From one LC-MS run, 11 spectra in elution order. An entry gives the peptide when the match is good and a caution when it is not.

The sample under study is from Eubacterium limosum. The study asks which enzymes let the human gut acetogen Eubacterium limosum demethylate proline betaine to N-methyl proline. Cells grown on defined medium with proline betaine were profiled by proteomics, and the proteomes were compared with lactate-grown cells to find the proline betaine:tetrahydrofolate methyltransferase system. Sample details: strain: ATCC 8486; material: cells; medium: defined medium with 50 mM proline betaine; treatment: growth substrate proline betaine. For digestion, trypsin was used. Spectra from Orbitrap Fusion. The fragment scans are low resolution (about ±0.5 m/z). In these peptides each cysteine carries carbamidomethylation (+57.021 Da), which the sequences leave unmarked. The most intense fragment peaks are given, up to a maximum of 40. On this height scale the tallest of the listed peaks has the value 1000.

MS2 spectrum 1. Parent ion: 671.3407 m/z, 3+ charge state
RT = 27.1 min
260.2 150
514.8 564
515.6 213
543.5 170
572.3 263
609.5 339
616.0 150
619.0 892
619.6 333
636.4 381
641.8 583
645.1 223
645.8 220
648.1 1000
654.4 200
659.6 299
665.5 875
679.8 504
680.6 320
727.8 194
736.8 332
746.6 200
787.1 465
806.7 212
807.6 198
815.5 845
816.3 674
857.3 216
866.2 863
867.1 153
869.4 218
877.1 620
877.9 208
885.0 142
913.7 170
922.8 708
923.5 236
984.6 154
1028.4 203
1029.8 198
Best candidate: APLTGTIGASN[Deamidated]SGGHFGPELK
ID confidence: 0.98
Also possible: none
Backbone bonds with an ion: 11 of 20
Order not shown by the fragments: A1-P2, G8-A9, S12-F16, G17-E19, L20-K21
Identified fragments:
260.2 150 (y2)
514.8 564 (y10^2)
515.6 213 (none)
543.5 170 (y5)
572.3 263 (y11^2)
609.5 339 (none)
616.0 150 (y12^2)
619.0 892 (none)
619.6 333 (none)
636.4 381 (b7-18)
641.8 583 (none)
645.1 223 (none)
645.8 220 (none)
648.1 1000 (none)
654.4 200 (b7)
659.6 299 (none)
665.5 875 (precursor-18^3)
679.8 504 (y14^2)
680.6 320 (none)
727.8 194 (none)
736.8 332 (y15^2)
746.6 200 (none)
787.1 465 (y16^2)
806.7 212 (none)
807.6 198 (none)
815.5 845 (y17^2)
816.3 674 (none)
857.3 216 (none)
866.2 863 (y18^2)
867.1 153 (none)
869.4 218 (b10)
877.1 620 (b19^2)
877.9 208 (none)
885.0 142 (none)
913.7 170 (y19-18^2)
922.8 708 (y19^2)
923.5 236 (y9-18)
984.6 154 (b11)
1028.4 203 (y10)
1029.8 198 (none)

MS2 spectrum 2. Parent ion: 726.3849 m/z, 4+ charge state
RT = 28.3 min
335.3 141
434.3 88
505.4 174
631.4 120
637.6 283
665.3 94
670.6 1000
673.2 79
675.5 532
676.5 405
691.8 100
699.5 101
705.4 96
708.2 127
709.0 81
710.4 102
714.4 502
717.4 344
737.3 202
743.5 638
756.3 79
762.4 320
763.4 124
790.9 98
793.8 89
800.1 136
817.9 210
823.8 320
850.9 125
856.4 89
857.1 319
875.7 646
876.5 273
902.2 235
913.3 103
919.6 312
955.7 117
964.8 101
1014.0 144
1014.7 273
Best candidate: YKPVQHIAQQSETGSATTVISGLAVGMK picked at isotope +1
ID confidence: 0.90
Also possible: none
Backbone bonds with an ion: 8 of 27
Order not shown by the fragments: Y1-E12, T13-T18, G22-L23, G26-K28
Identified fragments:
335.3 141 (y3)
434.3 88 (y4)
505.4 174 (y5)
631.4 120 (none)
637.6 283 (none)
665.3 94 (none)
670.6 1000 (none)
673.2 79 (none)
675.5 532 (y7)
676.5 405 (none)
691.8 100 (none)
699.5 101 (none)
705.4 96 (b12^2)
708.2 127 (none)
709.0 81 (none)
710.4 102 (none)
714.4 502 (b20^3)
717.4 344 (none)
737.3 202 (none)
743.5 638 (b21^3)
756.3 79 (none)
762.4 320 (y8)
763.4 124 (y8 13C)
790.9 98 (none)
793.8 89 (none)
800.1 136 (none)
817.9 210 (none)
823.8 320 (b24^3)
850.9 125 (none)
856.4 89 (none)
857.1 319 (none)
875.7 646 (y9)
876.5 273 (y9 13C)
902.2 235 (none)
913.3 103 (none)
919.6 312 (none)
955.7 117 (b18-18^2)
964.8 101 (b18^2)
1014.0 144 (b19^2)
1014.7 273 (none)

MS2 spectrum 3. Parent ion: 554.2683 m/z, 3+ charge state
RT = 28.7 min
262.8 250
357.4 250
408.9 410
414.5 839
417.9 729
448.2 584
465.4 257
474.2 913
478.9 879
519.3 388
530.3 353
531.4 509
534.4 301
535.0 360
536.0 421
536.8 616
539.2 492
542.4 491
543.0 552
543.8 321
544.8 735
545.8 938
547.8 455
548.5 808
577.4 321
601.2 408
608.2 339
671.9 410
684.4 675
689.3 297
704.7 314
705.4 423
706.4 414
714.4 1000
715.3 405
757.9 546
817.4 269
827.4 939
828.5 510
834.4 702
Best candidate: AN[Deamidated]EDVALIEQETAEK
ID confidence: 0.90
Also possible: none
Backbone bonds with an ion: 8 of 14
Order not shown by the fragments: A1-V5, T12-E14
Identified fragments:
262.8 250 (none)
357.4 250 (none)
408.9 410 (none)
414.5 839 (b8^2)
417.9 729 (y7^2)
448.2 584 (y4)
465.4 257 (y8-18^2)
474.2 913 (y8^2)
478.9 879 (b9^2)
519.3 388 (none)
530.3 353 (b5)
531.4 509 (none)
534.4 301 (none)
535.0 360 (none)
536.0 421 (none)
536.8 616 (none)
539.2 492 (none)
542.4 491 (none)
543.0 552 (b10^2)
543.8 321 (none)
544.8 735 (none)
545.8 938 (none)
547.8 455 (none)
548.5 808 (precursor-18^3)
577.4 321 (y5)
601.2 408 (b6)
608.2 339 (none)
671.9 410 (none)
684.4 675 (none)
689.3 297 (none)
704.7 314 (none)
705.4 423 (y6)
706.4 414 (none)
714.4 1000 (b7)
715.3 405 (b7 13C)
757.9 546 (b14^2)
817.4 269 (y7-17)
827.4 939 (b8)
828.5 510 (b8 13C)
834.4 702 (y7)

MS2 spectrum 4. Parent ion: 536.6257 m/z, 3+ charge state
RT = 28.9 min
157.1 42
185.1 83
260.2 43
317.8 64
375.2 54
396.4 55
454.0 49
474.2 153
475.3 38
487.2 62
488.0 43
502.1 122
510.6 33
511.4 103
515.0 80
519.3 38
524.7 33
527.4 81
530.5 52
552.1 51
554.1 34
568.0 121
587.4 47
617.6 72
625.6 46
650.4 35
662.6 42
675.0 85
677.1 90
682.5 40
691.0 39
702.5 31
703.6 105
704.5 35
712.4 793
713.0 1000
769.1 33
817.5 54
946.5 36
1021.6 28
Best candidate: ALAAHVVEN[Deamidated]DLVDLK
ID confidence: 0.98
Also possible: none
Backbone bonds with an ion: 10 of 14
Order not shown by the fragments: A4-V7, L14-K15
Identified fragments:
157.1 42 (a2)
185.1 83 (b2)
260.2 43 (y2)
317.8 64 (none)
375.2 54 (y3)
396.4 55 (b8^2)
454.0 49 (b9^2)
474.2 153 (y4 or y8^2)
475.3 38 (none)
487.2 62 (none)
488.0 43 (none)
502.1 122 (b10-18^2)
510.6 33 (none)
511.4 103 (b10^2)
515.0 80 (y9-17^2)
519.3 38 (none)
524.7 33 (none)
527.4 81 (none)
530.5 52 (none)
552.1 51 (none)
554.1 34 (none)
568.0 121 (b11^2)
587.4 47 (y5)
617.6 72 (b12^2)
625.6 46 (none)
650.4 35 (none)
662.6 42 (none)
675.0 85 (b13^2)
677.1 90 (y12^2)
682.5 40 (none)
691.0 39 (none)
702.5 31 (y6)
703.6 105 (y13-18^2)
704.5 35 (none)
712.4 793 (y13^2)
713.0 1000 (none)
769.1 33 (y14^2)
817.5 54 (y7)
946.5 36 (y8)
1021.6 28 (b10)

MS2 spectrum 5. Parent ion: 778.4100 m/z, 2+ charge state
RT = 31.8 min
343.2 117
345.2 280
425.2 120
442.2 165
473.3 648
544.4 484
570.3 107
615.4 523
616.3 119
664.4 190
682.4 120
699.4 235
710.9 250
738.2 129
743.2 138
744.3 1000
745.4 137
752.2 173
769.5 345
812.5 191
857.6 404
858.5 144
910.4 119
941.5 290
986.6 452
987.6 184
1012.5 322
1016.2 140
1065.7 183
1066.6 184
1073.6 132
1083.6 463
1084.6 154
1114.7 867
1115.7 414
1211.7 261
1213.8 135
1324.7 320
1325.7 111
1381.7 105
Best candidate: N[Deamidated]LNVQELEAAQLGR
ID confidence: 0.90
Also possible: NLN[Deamidated]VQELEAAQLGR [0.05]
Backbone bonds with an ion: 12 of 13
Order not shown by the fragments: N1-L2
Identified fragments, assuming the first:
343.2 117 (b3)
345.2 280 (y3)
425.2 120 (b4-17)
442.2 165 (b4)
473.3 648 (y4)
544.4 484 (y5)
570.3 107 (b5)
615.4 523 (y6)
616.3 119 (y6 13C)
664.4 190 (y12^2)
682.4 120 (b6-17)
699.4 235 (b6)
710.9 250 (none)
738.2 129 (none)
743.2 138 (none)
744.3 1000 (y7)
745.4 137 (y7 13C)
752.2 173 (none)
769.5 345 (precursor-18^2)
812.5 191 (b7)
857.6 404 (y8)
858.5 144 (y8 13C)
910.4 119 (none)
941.5 290 (b8)
986.6 452 (y9)
987.6 184 (y9 13C)
1012.5 322 (b9)
1016.2 140 (none)
1065.7 183 (b10-18)
1066.6 184 (b10-17)
1073.6 132 (none)
1083.6 463 (b10)
1084.6 154 (b10 13C)
1114.7 867 (y10)
1115.7 414 (y10 13C)
1211.7 261 (b11)
1213.8 135 (y11)
1324.7 320 (b12)
1325.7 111 (b12 13C)
1381.7 105 (b13)

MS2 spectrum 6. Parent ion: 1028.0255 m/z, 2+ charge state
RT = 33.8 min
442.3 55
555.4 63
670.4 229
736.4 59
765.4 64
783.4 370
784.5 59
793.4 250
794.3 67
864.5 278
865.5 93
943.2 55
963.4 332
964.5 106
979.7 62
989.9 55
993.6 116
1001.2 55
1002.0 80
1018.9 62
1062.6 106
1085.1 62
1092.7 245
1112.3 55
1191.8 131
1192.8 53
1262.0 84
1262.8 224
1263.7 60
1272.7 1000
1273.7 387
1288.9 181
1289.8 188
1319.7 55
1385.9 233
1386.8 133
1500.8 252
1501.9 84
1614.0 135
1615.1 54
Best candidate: AVEAAIDLPLVVAGCNN[Deamidated]AEK
ID confidence: 0.55
Also possible: AVEAAIDLPLVVAGCN[Deamidated]NAEK [0.45]
Protein match: Acetyl-CoA decarbonylase/synthase complex subunit delta (acsD, A0AAC9QTQ6)
Identified fragments, assuming the first:
442.3 55 (b5)
555.4 63 (b6)
670.4 229 (b7)
736.4 59 (y6)
765.4 64 (b8-18)
783.4 370 (b8)
784.5 59 (b8 13C)
793.4 250 (y7)
794.3 67 (y7 13C)
864.5 278 (y8)
865.5 93 (y8 13C)
943.2 55 (y18^2)
963.4 332 (y9)
964.5 106 (y9 13C)
979.7 62 (none)
989.9 55 (none)
993.6 116 (b10)
1001.2 55 (none)
1002.0 80 (none)
1018.9 62 (none)
1062.6 106 (y10)
1085.1 62 (none)
1092.7 245 (b11)
1112.3 55 (none)
1191.8 131 (b12)
1192.8 53 (b12 13C)
1262.0 84 (none)
1262.8 224 (b13)
1263.7 60 (b13 13C)
1272.7 1000 (y12)
1273.7 387 (y12 13C)
1288.9 181 (none)
1289.8 188 (none)
1319.7 55 (b14)
1385.9 233 (y13)
1386.8 133 (y13 13C)
1500.8 252 (y14)
1501.9 84 (y14 13C)
1614.0 135 (y15)
1615.1 54 (y15 13C)

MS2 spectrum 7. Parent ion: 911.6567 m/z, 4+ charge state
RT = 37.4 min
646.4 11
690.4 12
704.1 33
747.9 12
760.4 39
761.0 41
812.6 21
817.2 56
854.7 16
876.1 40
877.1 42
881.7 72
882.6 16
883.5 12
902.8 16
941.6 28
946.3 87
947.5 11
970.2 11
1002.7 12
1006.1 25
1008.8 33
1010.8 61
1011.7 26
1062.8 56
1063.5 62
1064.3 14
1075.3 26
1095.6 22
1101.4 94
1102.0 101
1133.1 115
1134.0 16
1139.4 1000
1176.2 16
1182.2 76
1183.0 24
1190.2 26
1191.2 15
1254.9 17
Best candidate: VELDYDREDEDDEEEELIDDMIKDDITNVK picked at isotope +1
ID confidence: 0.98
Also possible: none
Backbone bonds with an ion: 8 of 29
Protein match: DNA-directed RNA polymerase subunit beta' (rpoC, A0ABT5US91)
Order not shown by the fragments: V1-L3, D4-E10, I18-K30
Identified fragments:
646.4 11 (none)
690.4 12 (none)
704.1 33 (none)
747.9 12 (none)
760.4 39 (y13^2)
761.0 41 (none)
812.6 21 (none)
817.2 56 (none)
854.7 16 (none)
876.1 40 (none)
877.1 42 (b14^2)
881.7 72 (y15^2)
882.6 16 (none)
883.5 12 (none)
902.8 16 (none)
941.6 28 (b15^2)
946.3 87 (y16^2)
947.5 11 (none)
970.2 11 (none)
1002.7 12 (none)
1006.1 25 (b16^2)
1008.8 33 (none)
1010.8 61 (y17^2)
1011.7 26 (none)
1062.8 56 (none)
1063.5 62 (none)
1064.3 14 (none)
1075.3 26 (y18^2)
1095.6 22 (none)
1101.4 94 (y27^3)
1102.0 101 (none)
1133.1 115 (none)
1134.0 16 (none)
1139.4 1000 (none)
1176.2 16 (none)
1182.2 76 (none)
1183.0 24 (none)
1190.2 26 (y20^2)
1191.2 15 (none)
1254.9 17 (none)

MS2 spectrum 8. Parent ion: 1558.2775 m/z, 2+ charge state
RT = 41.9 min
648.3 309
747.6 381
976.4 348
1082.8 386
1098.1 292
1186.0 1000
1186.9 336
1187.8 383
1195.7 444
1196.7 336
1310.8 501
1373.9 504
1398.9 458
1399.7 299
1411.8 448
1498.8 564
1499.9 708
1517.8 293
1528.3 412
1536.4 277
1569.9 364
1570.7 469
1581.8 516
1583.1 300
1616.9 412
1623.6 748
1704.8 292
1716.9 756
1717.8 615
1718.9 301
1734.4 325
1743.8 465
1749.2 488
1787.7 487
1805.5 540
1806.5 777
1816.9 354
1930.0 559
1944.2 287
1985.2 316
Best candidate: VGVIGAGTMGSGIAQVFASTDGYEVVLCDIK picked at isotope +1
ID confidence: 0.90
Also possible: none
Backbone bonds with an ion: 10 of 30
Protein match: 3-hydroxybutyryl-CoA dehydrogenase (B2M23_01185, A0AAC9QR95)
Order not shown by the fragments: V1-I4, G5-A14, Q15-V16, G22-V25, L27-K31
Identified fragments:
648.3 309 (y5)
747.6 381 (y6)
976.4 348 (none)
1082.8 386 (none)
1098.1 292 (none)
1186.0 1000 (none)
1186.9 336 (none)
1187.8 383 (none)
1195.7 444 (y10)
1196.7 336 (y10 13C)
1310.8 501 (y11)
1373.9 504 (y27^2)
1398.9 458 (b16)
1399.7 299 (b16 13C)
1411.8 448 (y12)
1498.8 564 (y13)
1499.9 708 (none)
1517.8 293 (none)
1528.3 412 (none)
1536.4 277 (none)
1569.9 364 (y14)
1570.7 469 (none)
1581.8 516 (none)
1583.1 300 (none)
1616.9 412 (b18)
1623.6 748 (none)
1704.8 292 (none)
1716.9 756 (y15)
1717.8 615 (y15 13C)
1718.9 301 (none)
1734.4 325 (none)
1743.8 465 (none)
1749.2 488 (none)
1787.7 487 (none)
1805.5 540 (none)
1806.5 777 (none)
1816.9 354 (none)
1930.0 559 (none)
1944.2 287 (y17)
1985.2 316 (none)

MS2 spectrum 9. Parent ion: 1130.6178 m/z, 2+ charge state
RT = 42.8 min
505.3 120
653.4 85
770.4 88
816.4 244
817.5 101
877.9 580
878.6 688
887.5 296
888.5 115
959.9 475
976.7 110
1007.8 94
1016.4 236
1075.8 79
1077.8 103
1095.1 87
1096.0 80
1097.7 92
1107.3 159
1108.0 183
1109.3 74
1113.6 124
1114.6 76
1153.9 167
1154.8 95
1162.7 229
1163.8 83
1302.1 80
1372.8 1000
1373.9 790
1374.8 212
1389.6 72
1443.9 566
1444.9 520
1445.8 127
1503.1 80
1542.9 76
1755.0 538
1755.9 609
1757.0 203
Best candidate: VELYPDVAPISVENFLNLVK picked at isotope +1
ID confidence: 0.90
Also possible: none
Backbone bonds with an ion: 9 of 19
Protein match: Peptidyl-prolyl cis-trans isomerase (B2M23_10255, A0AAC9QU10)
Order not shown by the fragments: V1-E2, P5-D6, P9-I10, E13-K20
Identified fragments:
505.3 120 (b4)
653.4 85 (none)
770.4 88 (none)
816.4 244 (b7)
817.5 101 (b7 13C)
877.9 580 (y16^2)
878.6 688 (none)
887.5 296 (b8)
888.5 115 (b8 13C)
959.9 475 (y17^2)
976.7 110 (y8)
1007.8 94 (none)
1016.4 236 (y18^2)
1075.8 79 (y9)
1077.8 103 (none)
1095.1 87 (none)
1096.0 80 (none)
1097.7 92 (b10)
1107.3 159 (none)
1108.0 183 (none)
1109.3 74 (none)
1113.6 124 (none)
1114.6 76 (none)
1153.9 167 (none)
1154.8 95 (none)
1162.7 229 (y10)
1163.8 83 (y10 13C)
1302.1 80 (none)
1372.8 1000 (y12)
1373.9 790 (y12 13C)
1374.8 212 (none)
1389.6 72 (none)
1443.9 566 (y13)
1444.9 520 (y13 13C)
1445.8 127 (none)
1503.1 80 (none)
1542.9 76 (y14)
1755.0 538 (y16)
1755.9 609 (y16 13C)
1757.0 203 (none)

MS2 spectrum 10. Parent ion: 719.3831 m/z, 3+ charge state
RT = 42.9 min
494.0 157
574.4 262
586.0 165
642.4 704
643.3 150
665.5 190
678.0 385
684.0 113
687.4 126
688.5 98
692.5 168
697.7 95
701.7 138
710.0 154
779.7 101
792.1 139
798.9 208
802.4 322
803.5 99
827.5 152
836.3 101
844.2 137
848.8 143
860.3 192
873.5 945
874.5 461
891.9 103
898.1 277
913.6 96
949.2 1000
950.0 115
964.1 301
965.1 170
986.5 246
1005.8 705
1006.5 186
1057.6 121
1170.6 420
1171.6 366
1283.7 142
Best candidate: LSVGLEDIN[Deamidated]DLIADLDQALK
ID confidence: 0.85
Also possible: none
Backbone bonds with an ion: 12 of 19
Order not shown by the fragments: L1-L5, D7-I8, N9-D10, D16-Q17
Identified fragments:
494.0 157 (y9^2)
574.4 262 (y5)
586.0 165 (b11^2)
642.4 704 (b12^2)
643.3 150 (none)
665.5 190 (y12^2)
678.0 385 (b13^2)
684.0 113 (none)
687.4 126 (y6)
688.5 98 (none)
692.5 168 (none)
697.7 95 (none)
701.7 138 (none)
710.0 154 (none)
779.7 101 (y14^2)
792.1 139 (b15^2)
798.9 208 (none)
802.4 322 (y7)
803.5 99 (y7 13C)
827.5 152 (b8)
836.3 101 (none)
844.2 137 (y15^2)
848.8 143 (none)
860.3 192 (none)
873.5 945 (y8)
874.5 461 (y8 13C)
891.9 103 (none)
898.1 277 (none)
913.6 96 (b17^2)
949.2 1000 (b18^2)
950.0 115 (none)
964.1 301 (none)
965.1 170 (none)
986.5 246 (y9)
1005.8 705 (b19^2)
1006.5 186 (none)
1057.6 121 (b10)
1170.6 420 (b11)
1171.6 366 (b11 13C)
1283.7 142 (b12)

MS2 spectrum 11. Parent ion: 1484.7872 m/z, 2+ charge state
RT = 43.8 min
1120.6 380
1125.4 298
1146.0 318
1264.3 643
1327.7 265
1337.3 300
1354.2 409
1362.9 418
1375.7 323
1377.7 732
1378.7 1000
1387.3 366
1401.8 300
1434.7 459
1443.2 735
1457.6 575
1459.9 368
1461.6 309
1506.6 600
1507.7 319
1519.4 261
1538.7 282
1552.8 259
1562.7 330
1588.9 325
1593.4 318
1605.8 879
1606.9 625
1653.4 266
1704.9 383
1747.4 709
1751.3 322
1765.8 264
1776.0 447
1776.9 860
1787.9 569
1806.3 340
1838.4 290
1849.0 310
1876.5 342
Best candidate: VPVPTGSLTQLVAVVEGTVTAEQVNEAMK picked at isotope +1
ID confidence: 0.90
Also possible: none
Backbone bonds with an ion: 7 of 28
Protein match: Glyceraldehyde-3-phosphate dehydrogenase (gap, A0AAC9QQJ1)
Order not shown by the fragments: P2-V12, G17-V19, T20-K29
Identified fragments:
1120.6 380 (y10)
1125.4 298 (none)
1146.0 318 (none)
1264.3 643 (none)
1327.7 265 (y26-18^2)
1337.3 300 (none)
1354.2 409 (none)
1362.9 418 (b14)
1375.7 323 (none)
1377.7 732 (y13)
1378.7 1000 (none)
1387.3 366 (none)
1401.8 300 (none)
1434.7 459 (y28^2)
1443.2 735 (none)
1457.6 575 (none)
1459.9 368 (none)
1461.6 309 (none)
1506.6 600 (y14)
1507.7 319 (y14 13C)
1519.4 261 (none)
1538.7 282 (none)
1552.8 259 (none)
1562.7 330 (none)
1588.9 325 (none)
1593.4 318 (none)
1605.8 879 (y15)
1606.9 625 (y15 13C)
1653.4 266 (none)
1704.9 383 (y16)
1747.4 709 (none)
1751.3 322 (none)
1765.8 264 (none)
1776.0 447 (y17)
1776.9 860 (none)
1787.9 569 (none)
1806.3 340 (none)
1838.4 290 (none)
1849.0 310 (none)
1876.5 342 (none)